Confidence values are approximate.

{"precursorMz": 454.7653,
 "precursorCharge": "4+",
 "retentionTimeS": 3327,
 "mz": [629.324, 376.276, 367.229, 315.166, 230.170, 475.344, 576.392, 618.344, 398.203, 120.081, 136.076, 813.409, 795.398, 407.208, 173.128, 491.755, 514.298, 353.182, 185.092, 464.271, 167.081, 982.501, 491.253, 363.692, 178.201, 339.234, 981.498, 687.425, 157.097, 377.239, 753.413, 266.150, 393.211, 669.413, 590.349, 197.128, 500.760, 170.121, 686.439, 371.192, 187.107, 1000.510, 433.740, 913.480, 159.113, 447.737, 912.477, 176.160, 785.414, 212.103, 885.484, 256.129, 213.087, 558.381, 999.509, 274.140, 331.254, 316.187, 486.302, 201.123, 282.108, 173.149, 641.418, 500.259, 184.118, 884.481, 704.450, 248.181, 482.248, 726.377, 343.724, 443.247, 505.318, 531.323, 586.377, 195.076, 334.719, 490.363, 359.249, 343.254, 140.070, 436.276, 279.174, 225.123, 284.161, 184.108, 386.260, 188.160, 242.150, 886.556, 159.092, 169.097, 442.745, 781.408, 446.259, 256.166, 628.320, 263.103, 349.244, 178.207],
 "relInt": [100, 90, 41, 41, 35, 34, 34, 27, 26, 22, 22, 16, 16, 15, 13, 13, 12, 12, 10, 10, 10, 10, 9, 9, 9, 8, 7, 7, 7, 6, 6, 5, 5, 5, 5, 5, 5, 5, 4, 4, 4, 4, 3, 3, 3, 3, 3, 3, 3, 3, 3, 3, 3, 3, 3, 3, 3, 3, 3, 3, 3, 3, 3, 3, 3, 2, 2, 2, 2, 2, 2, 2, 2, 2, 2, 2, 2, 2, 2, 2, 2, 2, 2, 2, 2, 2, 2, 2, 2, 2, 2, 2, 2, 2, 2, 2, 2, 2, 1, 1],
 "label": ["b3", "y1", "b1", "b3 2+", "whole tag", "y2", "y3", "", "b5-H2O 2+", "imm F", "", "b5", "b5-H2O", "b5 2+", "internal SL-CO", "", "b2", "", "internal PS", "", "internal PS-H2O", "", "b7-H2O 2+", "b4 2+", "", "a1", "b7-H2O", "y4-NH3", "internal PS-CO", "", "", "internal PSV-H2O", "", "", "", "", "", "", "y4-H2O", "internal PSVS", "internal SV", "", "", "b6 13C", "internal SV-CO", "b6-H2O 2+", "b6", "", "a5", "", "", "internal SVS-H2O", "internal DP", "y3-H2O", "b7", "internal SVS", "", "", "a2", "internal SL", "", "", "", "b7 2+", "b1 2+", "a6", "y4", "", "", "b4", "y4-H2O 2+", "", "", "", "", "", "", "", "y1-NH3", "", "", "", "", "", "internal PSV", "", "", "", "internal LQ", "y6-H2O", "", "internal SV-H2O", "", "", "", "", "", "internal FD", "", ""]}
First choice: [+229.1629]-HFDPSVSLQTVK[+229.1629] (almost certain, 99%)
Theoretical neutral mass: 1815.0296 Da
Precursor error: +1.4 ppm
Matched intensity: 74%
Backbone bonds with an ion: 11 of 11
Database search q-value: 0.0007
Organism: Mus musculus
Measured neutral mass: 1815.032 Da
Residues the ladder does not order: none

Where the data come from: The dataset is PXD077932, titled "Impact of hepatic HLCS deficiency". The biological source of the sample is Mus musculus. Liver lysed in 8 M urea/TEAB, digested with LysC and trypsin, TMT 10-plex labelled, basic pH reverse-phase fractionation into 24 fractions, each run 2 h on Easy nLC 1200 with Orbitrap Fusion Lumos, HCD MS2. Conditions of this sample: run type: fraction series; material: liver; genotype: Hlcs floxed; time: 24 h fasted; tmt mix: eGFP-injected control and iCre-injected Hlcs liver knockout; fraction: 8. The sample was digested using trypsin. Mass spectrometer Orbitrap Fusion Lumos, fragmentation HCD.